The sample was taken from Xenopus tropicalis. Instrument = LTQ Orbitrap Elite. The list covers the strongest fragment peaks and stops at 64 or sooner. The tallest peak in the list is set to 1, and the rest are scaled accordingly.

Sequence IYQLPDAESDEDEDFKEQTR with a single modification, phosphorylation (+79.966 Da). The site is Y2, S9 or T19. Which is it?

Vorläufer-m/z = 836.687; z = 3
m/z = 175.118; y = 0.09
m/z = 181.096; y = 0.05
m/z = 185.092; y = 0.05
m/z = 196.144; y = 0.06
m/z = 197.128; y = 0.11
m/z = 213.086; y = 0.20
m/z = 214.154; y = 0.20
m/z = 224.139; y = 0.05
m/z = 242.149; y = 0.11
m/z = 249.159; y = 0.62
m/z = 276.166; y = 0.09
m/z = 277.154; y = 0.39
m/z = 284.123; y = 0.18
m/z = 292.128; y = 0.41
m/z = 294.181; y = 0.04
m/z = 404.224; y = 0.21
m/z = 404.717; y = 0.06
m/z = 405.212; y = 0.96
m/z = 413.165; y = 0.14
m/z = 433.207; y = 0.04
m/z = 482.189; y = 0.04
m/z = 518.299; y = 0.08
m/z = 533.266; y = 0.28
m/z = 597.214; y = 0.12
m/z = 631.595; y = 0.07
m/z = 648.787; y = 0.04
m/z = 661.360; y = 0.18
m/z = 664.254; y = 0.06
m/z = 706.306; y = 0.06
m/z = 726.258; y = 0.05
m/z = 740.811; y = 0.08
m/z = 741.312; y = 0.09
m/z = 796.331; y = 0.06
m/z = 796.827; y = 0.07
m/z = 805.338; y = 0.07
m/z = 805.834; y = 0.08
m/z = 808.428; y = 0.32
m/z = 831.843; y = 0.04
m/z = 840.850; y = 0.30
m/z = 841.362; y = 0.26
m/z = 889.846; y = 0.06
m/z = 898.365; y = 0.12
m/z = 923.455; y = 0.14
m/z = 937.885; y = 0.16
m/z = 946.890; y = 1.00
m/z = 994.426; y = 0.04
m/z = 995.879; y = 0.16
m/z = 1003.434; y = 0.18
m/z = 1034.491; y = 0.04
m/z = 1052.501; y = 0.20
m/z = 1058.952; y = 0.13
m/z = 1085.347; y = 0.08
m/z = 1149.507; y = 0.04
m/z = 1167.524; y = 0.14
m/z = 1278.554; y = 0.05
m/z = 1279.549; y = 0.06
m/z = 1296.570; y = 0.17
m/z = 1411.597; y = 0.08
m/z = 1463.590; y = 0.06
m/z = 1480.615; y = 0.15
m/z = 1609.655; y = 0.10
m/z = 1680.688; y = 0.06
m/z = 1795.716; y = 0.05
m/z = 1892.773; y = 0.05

S9 accounts for b2 at 277.154, b3 at 405.212 and y16(2+) at 995.879, which Y2 cannot do. Looking at y3 at 404.224, y4 at 533.266 and y6 at 808.428, the match is with S9, not with T19. The modification lies on S9, hence IYQLPDAES[+79.9663]DEDEDFKEQTR.

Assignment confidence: confident
Fragment matches:
y16-H3PO4(2+) 946.890
b3 405.212
a2 249.159
int(YQ) 292.128
b2 277.154
y6 808.428
y14-H3PO4(2+) 840.850
y4 533.266
y14-H3PO4(2+) M+1 841.362
y3 404.224
int(QL-CO) 214.154
y8 1052.501
int(PD) 213.086
int(PDA) 284.123
y5 661.360
y17-H3PO4(2+) 1003.434
y10 1296.570
y16(2+) 995.879
y12-H3PO4 1480.615
int(PDAE) 413.165
y7 923.455
y9 1167.524
y15-H3PO4(2+) 898.365
int(QL) 242.149
y13-H3PO4 1609.655
y2 276.166
y1 175.118
y12-H3PO4(2+) M+1 741.312
b4 518.299
y12-H3PO4(2+) 740.811
y13-H3PO4(2+) M+1 805.834
y11 1411.597
y13-H3PO4(2+) 805.338
y6(2+) 404.717
y14-H3PO4 1680.688
y14(2+) 889.846
y10-NH3 1279.549
y11(2+) 706.306
int(PD-CO) 185.092
y10-H2O 1278.554
y16-H3PO4 1892.773
y15-H3PO4 1795.716
y8-H2O 1034.491
y9-H2O 1149.507
y10(2+) 648.787